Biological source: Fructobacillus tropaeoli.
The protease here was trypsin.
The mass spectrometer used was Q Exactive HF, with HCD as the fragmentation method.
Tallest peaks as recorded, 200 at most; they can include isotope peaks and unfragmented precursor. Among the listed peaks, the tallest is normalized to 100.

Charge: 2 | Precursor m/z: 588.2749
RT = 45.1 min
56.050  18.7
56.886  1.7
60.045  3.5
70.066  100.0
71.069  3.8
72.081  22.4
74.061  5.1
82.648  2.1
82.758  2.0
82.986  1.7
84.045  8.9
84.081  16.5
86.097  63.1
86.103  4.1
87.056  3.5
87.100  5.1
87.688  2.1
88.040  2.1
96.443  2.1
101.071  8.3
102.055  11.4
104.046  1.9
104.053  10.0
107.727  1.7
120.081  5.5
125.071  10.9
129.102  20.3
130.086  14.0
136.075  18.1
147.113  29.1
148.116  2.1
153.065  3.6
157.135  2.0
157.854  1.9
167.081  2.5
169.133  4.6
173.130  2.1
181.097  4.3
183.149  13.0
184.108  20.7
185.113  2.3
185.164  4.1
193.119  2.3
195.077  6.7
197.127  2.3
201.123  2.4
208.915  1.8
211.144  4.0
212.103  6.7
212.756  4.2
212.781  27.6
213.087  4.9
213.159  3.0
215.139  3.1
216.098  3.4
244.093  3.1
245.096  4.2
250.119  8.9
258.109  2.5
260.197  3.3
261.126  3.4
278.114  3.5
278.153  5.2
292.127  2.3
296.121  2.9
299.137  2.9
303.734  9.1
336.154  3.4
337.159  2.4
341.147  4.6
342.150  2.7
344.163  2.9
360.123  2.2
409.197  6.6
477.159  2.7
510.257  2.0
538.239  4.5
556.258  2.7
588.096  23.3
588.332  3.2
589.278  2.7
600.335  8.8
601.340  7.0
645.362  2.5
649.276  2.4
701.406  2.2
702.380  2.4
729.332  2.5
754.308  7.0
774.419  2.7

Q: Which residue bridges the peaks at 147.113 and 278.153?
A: The residue mass of methionine (M) is 131.040, which matches the gap of 131.040.

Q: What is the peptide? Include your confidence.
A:
1) NPPISEEMMK (99%)

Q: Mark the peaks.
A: 60.05 immonium S, 70.07 immonium P, 71.07 immonium P 13C, 84.05 immonium E-H2O, 84.08 immonium K-NH3, 86.10 immonium L/I, 87.06 a1, 87.10 immonium L/I 13C, 102.06 immonium E, 104.05 immonium M, 129.10 y1-H2O, 130.09 y1-NH3, 147.11 y1, 148.12 y1 13C, 173.13 int. IS-CO, 183.15 int. PI-CO, 184.11 a2, 185.11 a2 13C, 195.08 b2-NH3, 201.12 int. IS, 211.14 int. PI, 212.10 b2, 261.13 y2-NH3, 278.15 y2, 292.13 b3-NH3, 409.20 y3, 538.24 y4, 556.26 int. PISEE, 649.28 y5-H2O, 754.31 y6

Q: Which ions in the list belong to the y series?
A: y1, y2, y3, y4 and y6.

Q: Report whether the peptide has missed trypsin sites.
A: The peptide contains none.

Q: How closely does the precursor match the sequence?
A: Using the theoretical m/z of 588.2754, one obtains an error of -0.8 ppm.